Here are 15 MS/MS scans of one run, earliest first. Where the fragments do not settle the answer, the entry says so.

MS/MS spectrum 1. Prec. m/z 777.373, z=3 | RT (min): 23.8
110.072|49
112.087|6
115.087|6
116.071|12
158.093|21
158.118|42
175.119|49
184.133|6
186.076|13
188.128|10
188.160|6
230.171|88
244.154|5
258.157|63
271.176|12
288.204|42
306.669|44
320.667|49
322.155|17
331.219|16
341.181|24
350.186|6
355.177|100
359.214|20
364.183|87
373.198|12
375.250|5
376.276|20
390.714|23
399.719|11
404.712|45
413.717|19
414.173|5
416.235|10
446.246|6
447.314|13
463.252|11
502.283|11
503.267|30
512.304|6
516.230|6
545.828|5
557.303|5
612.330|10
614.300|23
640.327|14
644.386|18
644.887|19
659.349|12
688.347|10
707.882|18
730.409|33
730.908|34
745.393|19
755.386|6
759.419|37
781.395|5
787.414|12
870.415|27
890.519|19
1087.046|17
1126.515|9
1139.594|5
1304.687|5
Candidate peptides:
- (+229.16)-ESGHSVVVDSEESHLADM(+15.99)R via the M+1 peak	confident
Modifications: a TMT 6/10/11-plex tag on the N-terminus and oxidation on M18
Intensity explained: 52%
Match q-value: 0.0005
Neutral mass: 2329.097 Da (M+1 peak)
Stretches of unproven order: V8-D9, S10-D17
Explained peaks: y1 (175.119); y2 (322.155); b1 (359.214); b2 (446.246); b3 (503.267); b4 (640.327); b4^2+ (320.667); b5^2+ (364.183); b6^2+ (413.717); b7^2+ (463.252); b9 (1139.594); y1-17 (158.093); y2-64 (258.157); y5-64 (557.303); y7-64 (781.395); y10-64 (1126.515); b5-18^2+ (355.177); b6-18^2+ (404.712); a1 (331.219); a4 (612.330); imm. H (110.072); imm. R-17 (112.087); cleaved tag (230.171)

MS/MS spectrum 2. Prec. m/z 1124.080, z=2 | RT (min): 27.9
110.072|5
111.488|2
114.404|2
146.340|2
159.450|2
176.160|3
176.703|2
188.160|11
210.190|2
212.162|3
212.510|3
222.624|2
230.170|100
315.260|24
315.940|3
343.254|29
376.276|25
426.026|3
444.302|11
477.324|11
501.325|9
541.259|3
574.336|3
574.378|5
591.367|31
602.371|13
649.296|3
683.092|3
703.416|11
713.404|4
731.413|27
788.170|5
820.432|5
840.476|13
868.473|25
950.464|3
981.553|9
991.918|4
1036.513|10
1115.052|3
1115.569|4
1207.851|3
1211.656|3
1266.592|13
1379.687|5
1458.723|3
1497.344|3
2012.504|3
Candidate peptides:
- (+229.16)-ITGTEHLTESENDNTK(+229.16)	confident
Modifications: a TMT 6/10/11-plex tag on the N-terminus and a TMT 6/10/11-plex tag on K16
Intensity explained: 84%
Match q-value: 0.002
Neutral mass: 2246.145 Da
Stretches of unproven order: T8-E9, S10-E11, N12-D13
Explained peaks: y1 (376.276); y2 (477.324); y3 (591.367); y5 (820.432); y7 (1036.513); y9 (1266.592); y10 (1379.687); b1 (343.254); b2 (444.302); b3 (501.325); b4 (602.371); b5 (731.413); b6 (868.473); b7 (981.553); b9 (1211.656); y3-17 (574.336); b5-18 (713.404); a1 (315.260); a4 (574.378); a5 (703.416); a6 (840.476); parent-17^2+ (1115.569); imm. H (110.072); cleaved tag (230.170)

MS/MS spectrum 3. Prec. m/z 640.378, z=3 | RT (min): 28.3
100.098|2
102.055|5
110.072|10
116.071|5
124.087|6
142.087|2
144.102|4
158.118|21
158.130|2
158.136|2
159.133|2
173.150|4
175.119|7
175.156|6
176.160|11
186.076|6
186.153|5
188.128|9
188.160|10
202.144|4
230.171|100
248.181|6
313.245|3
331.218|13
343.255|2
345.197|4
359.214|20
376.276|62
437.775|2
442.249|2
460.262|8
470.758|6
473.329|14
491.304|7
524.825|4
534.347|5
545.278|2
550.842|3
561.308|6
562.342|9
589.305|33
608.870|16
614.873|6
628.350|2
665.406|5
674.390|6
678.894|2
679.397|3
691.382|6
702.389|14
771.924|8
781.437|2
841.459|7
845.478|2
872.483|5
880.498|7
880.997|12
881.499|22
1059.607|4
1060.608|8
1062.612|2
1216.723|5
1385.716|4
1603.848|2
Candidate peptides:
- (+229.16)-ETELPAK(+229.16)EADK(+229.16) via the M+1 peak	confident
Modifications: a TMT 6/10/11-plex tag on the N-terminus, a TMT 6/10/11-plex tag on K7 and a TMT 6/10/11-plex tag on K11
Intensity explained: 59%
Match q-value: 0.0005
Neutral mass: 1918.112 Da (M+1 peak)
Stretches of unproven order: P5-A6
Explained peaks: y1 (376.276); y2 (491.304); y3 (562.342); y4 (691.382); y5^2+ (524.825); y7 (1216.723); y7^2+ (608.870); y8^2+ (665.406); b1 (359.214); b2 (460.262); b3 (589.305); b4 (702.389); b8^2+ (678.894); b10^2+ (771.924); b2-18 (442.249); b5-18 (781.437); a1 (331.218); a3 (561.308); a4 (674.390); internal PAK(+229.16)EAD (841.459); imm. E (102.055); cleaved tag (230.171); b8^2+ iso1 (679.397)

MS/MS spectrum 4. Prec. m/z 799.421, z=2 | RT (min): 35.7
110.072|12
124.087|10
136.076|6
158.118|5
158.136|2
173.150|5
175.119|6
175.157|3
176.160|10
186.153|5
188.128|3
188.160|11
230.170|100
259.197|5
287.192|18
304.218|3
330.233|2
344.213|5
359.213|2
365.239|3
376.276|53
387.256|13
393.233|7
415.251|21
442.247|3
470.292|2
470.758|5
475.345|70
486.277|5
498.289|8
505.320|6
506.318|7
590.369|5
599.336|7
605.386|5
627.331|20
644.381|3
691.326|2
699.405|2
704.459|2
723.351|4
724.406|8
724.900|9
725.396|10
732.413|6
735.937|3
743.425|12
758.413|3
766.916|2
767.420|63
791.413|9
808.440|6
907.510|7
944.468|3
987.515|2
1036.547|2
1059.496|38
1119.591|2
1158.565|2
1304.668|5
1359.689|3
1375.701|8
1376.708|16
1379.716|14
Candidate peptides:
- (+229.16)-GQM(+15.99)EVW(+31.99)DVK(+229.16)	probable
Modifications: a TMT 6/10/11-plex tag on the N-terminus, oxidation on M3, dioxidation on W6 and a TMT 6/10/11-plex tag on K9
Intensity explained: 64%
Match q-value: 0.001
Neutral mass: 1596.827 Da
Stretches of unproven order: none
Explained peaks: y1 (376.276); y2 (475.345); y3 (590.369); y4 (808.440); y5 (907.510); y6 (1036.547); b1 (287.192); b2 (415.251); b4 (691.326); y4-17 (791.413); y7-64 (1119.591); b3-64 (498.289); b4-64 (627.331); b6-64 (944.468); b7-64 (1059.496); b8-64 (1158.565); a1 (259.197); a2 (387.256); parent-64^2+ (767.420); cleaved tag (230.170)

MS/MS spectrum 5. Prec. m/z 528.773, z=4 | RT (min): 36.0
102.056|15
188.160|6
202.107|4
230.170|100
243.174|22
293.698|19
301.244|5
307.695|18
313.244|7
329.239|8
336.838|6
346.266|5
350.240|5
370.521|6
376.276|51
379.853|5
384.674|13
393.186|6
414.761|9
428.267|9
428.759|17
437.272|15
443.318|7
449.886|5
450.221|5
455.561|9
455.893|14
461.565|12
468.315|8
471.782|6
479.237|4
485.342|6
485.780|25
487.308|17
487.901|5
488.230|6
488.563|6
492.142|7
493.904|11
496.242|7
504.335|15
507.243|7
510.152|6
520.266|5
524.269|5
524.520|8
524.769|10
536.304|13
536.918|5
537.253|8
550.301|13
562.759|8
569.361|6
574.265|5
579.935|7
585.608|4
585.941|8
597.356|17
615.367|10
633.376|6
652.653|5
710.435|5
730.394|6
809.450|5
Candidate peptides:
- (+229.16)-VRELENEVENEQK(+229.16) with a calcium ion in place of two protons (+37.947 Da) (unlocalised)	probable
Neutral mass: 2111.063 Da
Explained peaks: y1 (376.276); y2 (504.335); y4^2+ (393.186); y6^2+ (507.243); b1 (329.239); b2 (485.342); b2^2+ (243.174); b3^2+ (307.695); b5^2+ (428.759); b6^2+ (485.780); b7^2+ (550.301); y2-17 (487.308); y4-17^2+ (384.674); y7-18^2+ (562.759); b2-17 (468.315); b3-17 (597.356); b4-17 (710.435); a1 (301.244); parent-18^4+ (524.269); parent-17^4+ (524.520); internal VENE(+37.95) (510.152); imm. E (102.056); cleaved tag (230.170); parent-17^4+ iso1 (524.769)

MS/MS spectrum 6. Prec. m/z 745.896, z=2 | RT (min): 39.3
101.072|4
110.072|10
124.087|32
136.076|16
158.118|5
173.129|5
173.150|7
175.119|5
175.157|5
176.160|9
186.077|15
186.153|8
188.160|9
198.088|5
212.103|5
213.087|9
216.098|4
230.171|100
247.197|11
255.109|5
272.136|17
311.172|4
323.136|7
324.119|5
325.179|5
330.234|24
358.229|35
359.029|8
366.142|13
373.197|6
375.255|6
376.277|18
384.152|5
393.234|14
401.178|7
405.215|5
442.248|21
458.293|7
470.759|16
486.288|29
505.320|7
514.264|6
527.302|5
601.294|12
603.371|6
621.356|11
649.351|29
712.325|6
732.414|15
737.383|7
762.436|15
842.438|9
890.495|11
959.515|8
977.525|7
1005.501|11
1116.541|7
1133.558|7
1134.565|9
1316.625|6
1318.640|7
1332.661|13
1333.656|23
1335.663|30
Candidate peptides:
- (+229.16)-QQYLQSIED(-18.01)R	probable
Modifications: a TMT 6/10/11-plex tag on the N-terminus and dehydration on D9
Intensity explained: 53%
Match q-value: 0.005
Neutral mass: 1489.777 Da
Stretches of unproven order: none
Explained peaks: y1 (175.119); y2 (272.136); y3 (401.178); y4 (514.264); y5 (601.294); y7 (842.438); y8 (1005.501); y9 (1133.558); b1 (358.229); b2 (486.288); b3 (649.351); b4 (762.436); b5 (890.495); b6 (977.525); y2-17 (255.109); y3-17 (384.152); y6-17 (712.325); y9-17 (1116.541); b6-18 (959.515); a1 (330.234); a2 (458.293); a3 (621.356); parent-17^2+ (737.383); internal QYL (405.215); imm. Q (101.072); imm. Y (136.076); cleaved tag (230.171); y9 iso1 (1134.565)

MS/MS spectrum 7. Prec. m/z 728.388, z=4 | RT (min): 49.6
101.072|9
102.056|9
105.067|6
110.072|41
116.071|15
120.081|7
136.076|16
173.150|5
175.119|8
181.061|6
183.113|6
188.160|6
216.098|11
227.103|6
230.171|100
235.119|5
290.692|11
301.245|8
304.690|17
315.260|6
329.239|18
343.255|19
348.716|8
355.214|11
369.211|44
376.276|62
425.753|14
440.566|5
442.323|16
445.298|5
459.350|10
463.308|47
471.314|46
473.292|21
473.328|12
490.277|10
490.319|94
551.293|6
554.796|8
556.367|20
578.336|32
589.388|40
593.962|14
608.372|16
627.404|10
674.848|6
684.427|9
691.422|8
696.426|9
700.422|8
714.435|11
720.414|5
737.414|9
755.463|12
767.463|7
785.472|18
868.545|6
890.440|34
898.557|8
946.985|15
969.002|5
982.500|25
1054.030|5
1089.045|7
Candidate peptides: not identified
Neutral mass: 2909.523 Da

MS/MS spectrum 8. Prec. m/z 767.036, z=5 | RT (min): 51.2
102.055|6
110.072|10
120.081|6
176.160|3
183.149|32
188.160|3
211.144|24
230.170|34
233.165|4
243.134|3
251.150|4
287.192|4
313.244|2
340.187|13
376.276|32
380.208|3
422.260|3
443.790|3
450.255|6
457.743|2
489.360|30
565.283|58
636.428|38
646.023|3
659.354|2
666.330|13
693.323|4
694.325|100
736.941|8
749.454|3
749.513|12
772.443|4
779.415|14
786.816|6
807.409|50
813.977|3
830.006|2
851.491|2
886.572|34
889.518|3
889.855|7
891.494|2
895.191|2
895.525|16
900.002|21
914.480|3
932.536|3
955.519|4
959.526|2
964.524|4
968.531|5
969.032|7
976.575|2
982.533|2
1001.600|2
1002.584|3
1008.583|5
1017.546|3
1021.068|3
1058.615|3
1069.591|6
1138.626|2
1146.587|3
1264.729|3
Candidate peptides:
- (+229.16)-GYDEIPLEPNDK(+229.16)TEILK(+229.16)EGN(+0.98)HLFLK(+229.16) via the M+1 peak	probable
Modifications: a TMT 6/10/11-plex tag on the N-terminus, a TMT 6/10/11-plex tag on K12, a TMT 6/10/11-plex tag on K17, deamidation on N20 and a TMT 6/10/11-plex tag on K25
Intensity explained: 82%
Neutral mass: 3830.144 Da (M+1 peak)
Stretches of unproven order: P6-L7, P9-D11, K12-E18
Explained peaks: y1 (376.276); y2 (489.360); y3 (636.428); y4 (749.513); y5 (886.572); y5^2+ (443.790); y6 (1001.600); y7 (1058.615); y14^3+ (786.816); y17^3+ (895.525); y20^3+ (1008.583); b1 (287.192); b2 (450.255); b3 (565.283); b4 (694.325); b5 (807.409); b7 (1017.546); b8 (1146.587); a2 (422.260); a4 (666.330); a5 (779.415); internal IP-28 (183.149); internal IP (211.144); internal EI (243.134); internal HL (251.150); internal EIP (340.187); internal K(+229.16)EGN(+0.98) (659.354); internal PNDK(+229.16)TE (914.480); imm. E (102.055); imm. H (110.072); imm. F (120.081); cleaved tag (230.170)

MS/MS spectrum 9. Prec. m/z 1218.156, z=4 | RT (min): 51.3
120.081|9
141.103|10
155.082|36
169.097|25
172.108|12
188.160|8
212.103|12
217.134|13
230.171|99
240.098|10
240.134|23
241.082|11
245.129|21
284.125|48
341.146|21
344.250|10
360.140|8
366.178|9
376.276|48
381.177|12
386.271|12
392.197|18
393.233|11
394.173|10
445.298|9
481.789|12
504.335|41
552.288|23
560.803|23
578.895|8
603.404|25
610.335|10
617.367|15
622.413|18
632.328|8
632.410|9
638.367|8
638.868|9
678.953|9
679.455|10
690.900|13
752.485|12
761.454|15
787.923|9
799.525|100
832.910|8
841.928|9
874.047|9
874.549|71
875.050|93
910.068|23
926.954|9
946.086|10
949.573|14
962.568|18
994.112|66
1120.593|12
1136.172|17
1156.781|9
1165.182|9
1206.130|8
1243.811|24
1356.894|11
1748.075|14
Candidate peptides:
- (+229.16)-RFVESRDVVMTDTSITEEQAGP(+15.99)GEPAAPFFISK(+229.16)PVVQK(+229.16) via the M+3 peak	possible
- (+229.16)-RFVESRDVVM(+15.99)TDTSITEEQAGPGEPAAPFFISK(+229.16)PVVQK(+229.16) via the M+3 peak	possible
- (+229.16)-RFVESRDVVM(+15.99)TDTSITEEQ(+0.98)AGPGEPAAPFFISK(+229.16)PVVQK(+229.16) via the M+2 peak	unlikely
Neutral mass: 4868.595 Da (M+3 peak)
Explained peaks under the best match: y1 (376.276); y2 (504.335); y3 (603.404); y5 (799.525); y6 (1156.781); y6^2+ (578.895); y7 (1243.811); y7^2+ (622.413); y8 (1356.894); y8^2+ (678.953); y9^2+ (752.485); y11 (1748.075); y11^2+ (874.549); y12^2+ (910.068); y14^2+ (994.112); b1 (386.271); b3 (632.410); b4 (761.454); internal PAA (240.134); internal GEP (284.125); internal TEE (360.140); internal PFF (392.197); internal PFFISK(+229.16) (949.573); imm. F (120.081); cleaved tag (230.171); y8^2+ iso1 (679.455); y11^2+ iso1 (875.050)

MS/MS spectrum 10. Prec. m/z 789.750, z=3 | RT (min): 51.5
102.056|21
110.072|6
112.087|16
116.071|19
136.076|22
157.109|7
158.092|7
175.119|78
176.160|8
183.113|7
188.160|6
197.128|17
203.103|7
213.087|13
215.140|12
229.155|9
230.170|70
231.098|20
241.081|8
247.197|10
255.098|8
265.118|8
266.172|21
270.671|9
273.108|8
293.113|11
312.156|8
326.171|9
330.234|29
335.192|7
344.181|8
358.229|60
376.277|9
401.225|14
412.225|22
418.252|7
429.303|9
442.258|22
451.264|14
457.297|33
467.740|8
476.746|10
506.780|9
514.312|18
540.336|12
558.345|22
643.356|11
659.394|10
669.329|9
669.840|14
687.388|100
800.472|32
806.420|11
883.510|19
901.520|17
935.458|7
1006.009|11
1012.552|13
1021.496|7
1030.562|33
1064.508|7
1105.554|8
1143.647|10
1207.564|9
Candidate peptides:
- (+229.16)-QVTEITEIE(+14.02)EEYEISRR	likely
- (+229.16)-QVTEITEIEE(+14.02)EYEISRR	unlikely
Too few site-determining ions to place the modification firmly.
Neutral mass: 2366.228 Da
Explained peaks under the best match: y1 (175.119); y3 (418.252); y4^2+ (266.172); y6^2+ (412.225); y7^2+ (476.746); b1 (358.229); b2 (457.297); b3 (558.345); b4 (687.388); b5 (800.472); b6 (901.520); b7 (1030.562); b8 (1143.647); y1-18 (157.109); y1-17 (158.092); y3-17 (401.225); y4-17 (514.312); y5-17 (643.356); y6-17 (806.420); y7-17 (935.458); y7-18^2+ (467.740); y8-17 (1064.508); y9-17 (1207.564); b3-18 (540.336); b6-18 (883.510); b7-18 (1012.552); a1 (330.234); a2 (429.303); a4 (659.394); internal IT-18 (197.128); internal TE-28 (203.103); internal TE-18 (213.087); internal IT (215.140); internal TE (231.098); internal E(+14.02)E-18 (255.098); internal EY-28 (265.118); internal E(+14.02)E (273.108); internal EY (293.113); internal TEI-18 (326.171); internal TEI (344.181); imm. E (102.056); imm. R-17 (112.087); imm. Y (136.076); cleaved tag (230.170)

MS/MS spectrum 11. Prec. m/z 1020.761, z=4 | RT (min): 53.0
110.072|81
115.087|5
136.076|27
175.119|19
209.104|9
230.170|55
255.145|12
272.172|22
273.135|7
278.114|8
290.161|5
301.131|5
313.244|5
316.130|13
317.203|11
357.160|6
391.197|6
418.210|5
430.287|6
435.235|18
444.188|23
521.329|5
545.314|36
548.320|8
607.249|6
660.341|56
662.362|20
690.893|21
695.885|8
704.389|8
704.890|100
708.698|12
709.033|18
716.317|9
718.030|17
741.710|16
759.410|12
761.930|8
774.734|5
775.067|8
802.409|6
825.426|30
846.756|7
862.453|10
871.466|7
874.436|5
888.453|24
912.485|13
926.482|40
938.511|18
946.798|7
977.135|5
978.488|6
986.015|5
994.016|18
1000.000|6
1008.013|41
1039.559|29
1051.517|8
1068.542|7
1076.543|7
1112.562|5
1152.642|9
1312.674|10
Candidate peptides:
- (+229.16)-SLDDVEYK(+229.16)PW(+31.99)QYHAVTDTEC(+57.02)LTLYNIYPR	probable
Modifications: a TMT 6/10/11-plex tag on the N-terminus, a TMT 6/10/11-plex tag on K8, dioxidation on W10 and carbamidomethylation on C20
Intensity explained: 82%
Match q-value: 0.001
Neutral mass: 4079.015 Da
Stretches of unproven order: P9-W10, T16-D17, T18-E19
Explained peaks: y1 (175.119); y2 (272.172); y3 (435.235); y4 (548.320); y5 (662.362); y6 (825.426); y7 (938.511); y8 (1039.559); y9 (1152.642); y10 (1312.674); b1 (317.203); b2 (430.287); b3 (545.314); b4 (660.341); b5 (759.410); b6 (888.453); b7 (1051.517); b8^2+ (704.890); b10^2+ (862.453); b11^2+ (926.482); b12^2+ (1008.013); b13^2+ (1076.543); b13^3+ (718.030); b14^3+ (741.710); b15^3+ (774.734); b17^3+ (846.756); y2-17 (255.145); y3-17 (418.210); b8-18^2+ (695.885); internal HA (209.104); internal YH-28 (273.135); internal YN (278.114); internal YH (301.131); internal PW(+31.99) (316.130); internal LYN (391.197); internal PW(+31.99)Q (444.188); internal YK(+229.16) (521.329); internal PW(+31.99)QY (607.249); imm. H (110.072); imm. Y (136.076); cleaved tag (230.170); b15^3+ iso1 (775.067)

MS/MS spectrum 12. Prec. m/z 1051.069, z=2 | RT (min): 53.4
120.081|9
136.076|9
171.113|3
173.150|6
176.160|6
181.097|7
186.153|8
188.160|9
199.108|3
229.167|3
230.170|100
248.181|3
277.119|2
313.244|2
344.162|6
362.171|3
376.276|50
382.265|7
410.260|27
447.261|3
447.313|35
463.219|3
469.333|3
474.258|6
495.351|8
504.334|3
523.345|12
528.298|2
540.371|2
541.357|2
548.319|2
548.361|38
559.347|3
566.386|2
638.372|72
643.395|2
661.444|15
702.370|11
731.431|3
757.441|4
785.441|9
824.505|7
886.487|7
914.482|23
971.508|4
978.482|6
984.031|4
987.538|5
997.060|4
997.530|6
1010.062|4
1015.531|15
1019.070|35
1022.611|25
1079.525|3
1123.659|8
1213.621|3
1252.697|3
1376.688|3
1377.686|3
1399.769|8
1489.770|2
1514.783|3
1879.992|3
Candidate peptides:
- (+229.16)-PM(+15.99)LDFETPTYITAK(+229.16)	probable
- (+229.16)-P(+15.99)MLDFETPTYITAK(+229.16)	unlikely
Too few site-determining ions to place the modification firmly.
Modifications: a TMT 6/10/11-plex tag on the N-terminus, oxidation on M2 and a TMT 6/10/11-plex tag on K14
Intensity explained: 80%
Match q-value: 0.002
Neutral mass: 2100.123 Da
Stretches of unproven order: P1-M2, P8-T9
Explained peaks under the best match: y1 (376.276); y2 (447.313); y3 (548.361); y4 (661.444); y5 (824.505); y7 (1022.611); y8 (1123.659); y9 (1252.697); y10 (1399.769); y11 (1514.783); b2 (474.258); b4 (702.370); b6 (978.482); b7 (1079.525); b2-64 (410.260); b3-64 (523.345); b4-64 (638.372); b5-64 (785.441); b6-64 (914.482); b7-64 (1015.531); b10-64 (1376.688); b11-64 (1489.770); a3 (559.347); parent-64^2+ (1019.070); internal PTY-18 (344.162); internal PTY (362.171); internal TPTY (463.219); imm. F (120.081); imm. Y (136.076); cleaved tag (230.170); b10-64 iso1 (1377.686)

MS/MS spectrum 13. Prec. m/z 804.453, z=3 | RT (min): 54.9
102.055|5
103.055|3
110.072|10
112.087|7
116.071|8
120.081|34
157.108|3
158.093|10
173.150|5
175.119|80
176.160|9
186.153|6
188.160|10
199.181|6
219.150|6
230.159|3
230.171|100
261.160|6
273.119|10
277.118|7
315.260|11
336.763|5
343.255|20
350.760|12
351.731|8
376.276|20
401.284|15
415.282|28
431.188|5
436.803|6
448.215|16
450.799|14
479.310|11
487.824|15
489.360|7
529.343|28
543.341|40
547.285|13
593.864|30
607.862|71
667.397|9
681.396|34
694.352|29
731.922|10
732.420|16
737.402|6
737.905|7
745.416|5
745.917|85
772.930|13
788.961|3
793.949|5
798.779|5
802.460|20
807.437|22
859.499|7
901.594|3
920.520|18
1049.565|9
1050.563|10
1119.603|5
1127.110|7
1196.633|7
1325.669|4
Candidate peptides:
- (+229.16)-IK(+229.16)EAGQEFEIIFVSADR via the M+1 peak	confident
Modifications: a TMT 6/10/11-plex tag on the N-terminus and a TMT 6/10/11-plex tag on K2
Intensity explained: 73%
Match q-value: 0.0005
Neutral mass: 2410.337 Da (M+1 peak)
Stretches of unproven order: S14-D16
Explained peaks: y1 (175.119); y4 (448.215); y5 (547.285); y6 (694.352); y7 (807.437); y8 (920.520); y9 (1049.565); y10 (1196.633); y11 (1325.669); b1 (343.255); b2^2+ (350.760); b3^2+ (415.282); b4^2+ (450.799); b5^2+ (479.310); b6^2+ (543.341); b7^2+ (607.862); b8^2+ (681.396); b9^2+ (745.917); b10^2+ (802.460); y1-18 (157.108); y1-17 (158.093); y2-17 (273.119); y4-17 (431.188); b9-17^2+ (737.402); b10-17^2+ (793.949); a1 (315.260); internal IF (261.160); internal EF (277.118); imm. E (102.055); imm. R-17 (112.087); imm. F (120.081); cleaved tag (230.171); b9-17^2+ iso1 (737.905); y9 iso1 (1050.563)

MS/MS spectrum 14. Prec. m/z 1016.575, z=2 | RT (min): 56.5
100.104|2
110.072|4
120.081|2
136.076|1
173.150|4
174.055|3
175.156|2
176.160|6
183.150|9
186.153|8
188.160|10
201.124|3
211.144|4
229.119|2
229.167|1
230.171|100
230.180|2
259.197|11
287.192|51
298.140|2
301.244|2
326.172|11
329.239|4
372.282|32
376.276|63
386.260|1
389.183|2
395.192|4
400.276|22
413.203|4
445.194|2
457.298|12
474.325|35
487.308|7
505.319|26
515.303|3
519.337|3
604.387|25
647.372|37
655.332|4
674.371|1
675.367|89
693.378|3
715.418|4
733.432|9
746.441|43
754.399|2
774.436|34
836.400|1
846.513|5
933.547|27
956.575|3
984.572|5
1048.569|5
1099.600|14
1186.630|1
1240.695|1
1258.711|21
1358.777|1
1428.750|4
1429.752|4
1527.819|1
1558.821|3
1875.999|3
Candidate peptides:
- (+229.16)-GIGW(+31.99)VPIDSLEVEK(+229.16)	probable
Modifications: a TMT 6/10/11-plex tag on the N-terminus, dioxidation on W4 and a TMT 6/10/11-plex tag on K14
Intensity explained: 86%
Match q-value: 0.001
Neutral mass: 2031.135 Da
Stretches of unproven order: P6-I7
Explained peaks: y1 (376.276); y2 (505.319); y3 (604.387); y4 (733.432); y5 (846.513); y6 (933.547); y7 (1048.569); y9 (1258.711); b1 (287.192); b2 (400.276); b3 (457.298); b4 (675.367); b5 (774.436); b7 (984.572); b8 (1099.600); b9 (1186.630); b11 (1428.750); b12 (1527.819); y2-18 (487.308); y4-18 (715.418); y9-18 (1240.695); y11-17 (1558.821); a1 (259.197); a2 (372.282); a4 (647.372); a5 (746.441); a7 (956.575); internal PI-28 (183.150); internal SL (201.124); internal PI (211.144); internal ID (229.119); internal PID (326.172); internal IGW(+31.99) (389.183); internal PIDS (413.203); internal DSLE (445.194); internal PIDSLE (655.332); cleaved tag (230.171); b11 iso1 (1429.752)

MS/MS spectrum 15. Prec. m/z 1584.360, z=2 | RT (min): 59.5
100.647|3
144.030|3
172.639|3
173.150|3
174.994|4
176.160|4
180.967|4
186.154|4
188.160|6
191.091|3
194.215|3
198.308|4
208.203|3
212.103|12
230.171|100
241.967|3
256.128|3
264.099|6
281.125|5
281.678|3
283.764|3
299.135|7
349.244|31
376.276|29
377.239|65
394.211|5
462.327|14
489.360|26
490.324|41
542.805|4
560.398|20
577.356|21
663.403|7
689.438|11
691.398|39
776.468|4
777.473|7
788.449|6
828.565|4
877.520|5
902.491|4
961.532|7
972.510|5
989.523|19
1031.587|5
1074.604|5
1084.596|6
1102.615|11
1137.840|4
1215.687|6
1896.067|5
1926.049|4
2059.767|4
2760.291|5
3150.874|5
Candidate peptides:
- (+229.16)-FISNPNSIILAVTAANTDM(+15.99)ATSEALK(+229.16) via the M+1 peak	probable
Modifications: a TMT 6/10/11-plex tag on the N-terminus, oxidation on M19 and a TMT 6/10/11-plex tag on K26
Intensity explained: 81%
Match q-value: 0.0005
Neutral mass: 3166.705 Da (M+1 peak)
Stretches of unproven order: L10-A20
Explained peaks: y1 (376.276); y2 (489.360); y3 (560.398); y4 (689.438); y5 (776.468); y6 (877.520); b1 (377.239); b2 (490.324); b3 (577.356); b4 (691.398); b5 (788.449); b6 (902.491); b7 (989.523); b8 (1102.615); b9 (1215.687); y8-64 (1031.587); b8-18 (1084.596); a1 (349.244); a2 (462.327); a4 (663.403); a7 (961.532); internal NP (212.103); internal SNP-18 (281.125); internal SNP (299.135); cleaved tag (230.171); y5 iso1 (777.473)

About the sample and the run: Material from Mus musculus was analysed. Protein digestion was performed with trypsin. Which instrument and fragmentation? Q Exactive and HCD.